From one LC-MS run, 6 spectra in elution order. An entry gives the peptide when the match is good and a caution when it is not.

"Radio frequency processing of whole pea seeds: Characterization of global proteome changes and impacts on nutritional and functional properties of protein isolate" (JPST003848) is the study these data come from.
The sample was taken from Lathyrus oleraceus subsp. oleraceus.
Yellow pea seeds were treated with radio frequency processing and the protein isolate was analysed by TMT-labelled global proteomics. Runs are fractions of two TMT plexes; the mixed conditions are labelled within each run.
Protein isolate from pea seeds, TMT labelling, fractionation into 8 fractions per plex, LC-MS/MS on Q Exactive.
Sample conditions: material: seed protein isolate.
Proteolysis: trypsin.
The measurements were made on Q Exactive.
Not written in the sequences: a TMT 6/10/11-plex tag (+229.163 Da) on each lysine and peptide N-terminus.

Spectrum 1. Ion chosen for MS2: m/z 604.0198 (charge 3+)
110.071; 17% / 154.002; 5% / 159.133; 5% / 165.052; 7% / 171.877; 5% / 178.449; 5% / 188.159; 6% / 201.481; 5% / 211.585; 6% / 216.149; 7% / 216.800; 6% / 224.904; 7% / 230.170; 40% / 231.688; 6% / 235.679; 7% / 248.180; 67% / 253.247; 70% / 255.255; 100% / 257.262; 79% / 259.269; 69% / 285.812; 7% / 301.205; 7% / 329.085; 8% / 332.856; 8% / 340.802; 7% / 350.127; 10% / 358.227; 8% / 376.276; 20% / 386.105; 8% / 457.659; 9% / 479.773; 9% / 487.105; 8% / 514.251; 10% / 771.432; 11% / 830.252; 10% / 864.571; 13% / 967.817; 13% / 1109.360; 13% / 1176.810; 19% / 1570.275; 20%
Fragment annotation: no assignments
Candidates, best first: none found
Observed mass: 1809.038 Da

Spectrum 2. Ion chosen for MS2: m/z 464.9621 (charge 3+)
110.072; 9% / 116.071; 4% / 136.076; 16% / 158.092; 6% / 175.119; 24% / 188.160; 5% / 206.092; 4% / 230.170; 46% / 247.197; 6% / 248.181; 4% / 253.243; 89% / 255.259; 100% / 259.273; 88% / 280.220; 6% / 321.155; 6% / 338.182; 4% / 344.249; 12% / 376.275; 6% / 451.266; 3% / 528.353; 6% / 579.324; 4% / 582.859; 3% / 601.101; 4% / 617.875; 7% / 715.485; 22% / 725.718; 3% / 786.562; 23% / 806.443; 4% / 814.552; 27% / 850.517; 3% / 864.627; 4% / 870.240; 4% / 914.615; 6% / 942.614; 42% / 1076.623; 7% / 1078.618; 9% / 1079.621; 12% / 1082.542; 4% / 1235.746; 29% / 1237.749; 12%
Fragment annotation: y1+ +R 175.119 | y3+ +YI 451.266 | y4+ +Q 579.324 | b3+ +KLN 814.552 | b4+ +Q 942.614 | y1-NH3+ 158.092 | a3+ 786.562 | a4+ 914.615 | immonium Y 136.076 | tag ion 230.170
Candidates, best first:
1. KLNQYIR, probability 0.35
2. KLNQIYR, probability 0.35
3. NLKIQYR, probability 0.05
Observed mass: 1391.864 Da

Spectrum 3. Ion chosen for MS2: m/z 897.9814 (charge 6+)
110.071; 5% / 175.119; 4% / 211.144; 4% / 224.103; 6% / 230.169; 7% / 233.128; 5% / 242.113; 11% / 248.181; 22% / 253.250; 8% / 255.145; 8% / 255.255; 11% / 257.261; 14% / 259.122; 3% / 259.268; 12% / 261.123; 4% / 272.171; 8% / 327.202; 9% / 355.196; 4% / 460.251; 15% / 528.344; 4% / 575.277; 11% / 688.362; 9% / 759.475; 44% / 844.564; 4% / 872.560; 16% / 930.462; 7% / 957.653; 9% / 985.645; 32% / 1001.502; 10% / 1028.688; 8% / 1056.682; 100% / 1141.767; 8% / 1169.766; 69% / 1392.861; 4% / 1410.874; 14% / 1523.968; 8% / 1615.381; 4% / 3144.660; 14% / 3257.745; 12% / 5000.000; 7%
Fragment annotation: no assignments
Candidates, best first: no reliable match
Observed mass: 5381.845 Da

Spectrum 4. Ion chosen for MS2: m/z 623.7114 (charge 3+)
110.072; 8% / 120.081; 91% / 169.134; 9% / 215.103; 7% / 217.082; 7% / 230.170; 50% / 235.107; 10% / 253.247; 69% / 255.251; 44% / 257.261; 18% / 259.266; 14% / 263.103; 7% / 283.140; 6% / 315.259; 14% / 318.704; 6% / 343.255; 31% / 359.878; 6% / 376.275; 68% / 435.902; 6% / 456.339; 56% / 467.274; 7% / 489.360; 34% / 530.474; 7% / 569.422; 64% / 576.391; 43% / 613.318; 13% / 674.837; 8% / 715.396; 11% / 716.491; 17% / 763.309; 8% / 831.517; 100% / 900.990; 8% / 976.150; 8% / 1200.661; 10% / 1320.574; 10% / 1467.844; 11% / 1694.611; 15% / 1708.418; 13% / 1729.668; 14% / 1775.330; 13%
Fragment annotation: y1+ +K 376.275 | y2+ +L 489.360 | y3+ +S 576.391 | b1+ +L 343.255 | b2+ +L 456.339 | b3+ +L 569.422 | b4+ +F 716.491 | b5+ +D 831.517 | a1+ 315.259 | int(DV) 215.103 | int(TD) 217.082 | int(FS) 235.107 | int(FD) 263.103 | immonium F 120.081 | tag ion 230.170
Candidates, best first:
1. LLLFDVTDFSLK, probability 0.98
Monoisotopic mass: 1868.1065 Da
Protein: AAA+ ATPase domain-containing protein (KIW84_025389, A0A9D4YI43)
Location: 130-141
Observed mass: 1868.112 Da

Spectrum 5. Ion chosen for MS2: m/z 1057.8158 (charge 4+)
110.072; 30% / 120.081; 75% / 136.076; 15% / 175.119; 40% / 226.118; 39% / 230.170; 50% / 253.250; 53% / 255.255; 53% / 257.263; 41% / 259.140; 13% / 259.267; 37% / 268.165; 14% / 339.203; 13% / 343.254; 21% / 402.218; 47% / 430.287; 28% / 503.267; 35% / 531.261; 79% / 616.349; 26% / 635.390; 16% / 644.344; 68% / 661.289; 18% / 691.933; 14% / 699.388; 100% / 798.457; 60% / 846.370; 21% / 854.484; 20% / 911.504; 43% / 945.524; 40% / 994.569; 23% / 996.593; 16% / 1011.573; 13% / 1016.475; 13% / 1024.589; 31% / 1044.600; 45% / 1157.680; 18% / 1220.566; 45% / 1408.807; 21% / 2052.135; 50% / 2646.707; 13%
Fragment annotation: no assignments
Candidates, best first: no reliable match
Observed mass: 4227.234 Da

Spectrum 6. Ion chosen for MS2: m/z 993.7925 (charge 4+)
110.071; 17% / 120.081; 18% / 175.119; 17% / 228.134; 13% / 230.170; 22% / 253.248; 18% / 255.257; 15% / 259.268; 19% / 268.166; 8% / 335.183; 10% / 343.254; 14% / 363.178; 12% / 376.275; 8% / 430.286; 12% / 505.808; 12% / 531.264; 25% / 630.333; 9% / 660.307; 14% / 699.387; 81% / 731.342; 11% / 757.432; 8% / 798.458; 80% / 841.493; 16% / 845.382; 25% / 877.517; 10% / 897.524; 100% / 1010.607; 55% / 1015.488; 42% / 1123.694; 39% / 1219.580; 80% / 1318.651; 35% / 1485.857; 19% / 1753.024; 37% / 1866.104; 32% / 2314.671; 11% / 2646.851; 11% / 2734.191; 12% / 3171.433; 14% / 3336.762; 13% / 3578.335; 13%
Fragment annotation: no assignments
Candidates, best first: unknown
Observed mass: 3971.141 Da
Several fragments fit a peptide of similar m/z: LSPGDVVIIPAGHPVAISASSNLNLVGFGINAENNQR/4 at m/z 993.29, with y1+ 175.119 | b2+ 430.286 | y4+ 531.264 | y5+ 660.307 | b5+ 699.387 | y6+ 731.342 | b6+ 798.458 | y7+ 845.382 | b7+ 897.524 | b8+ 1010.607 | y9+ 1015.488 | b9+ 1123.694 | y11+ 1219.580 | y12+ 1318.651 | b13+ 1485.857 | b16+ 1753.024 | b17+ 1866.104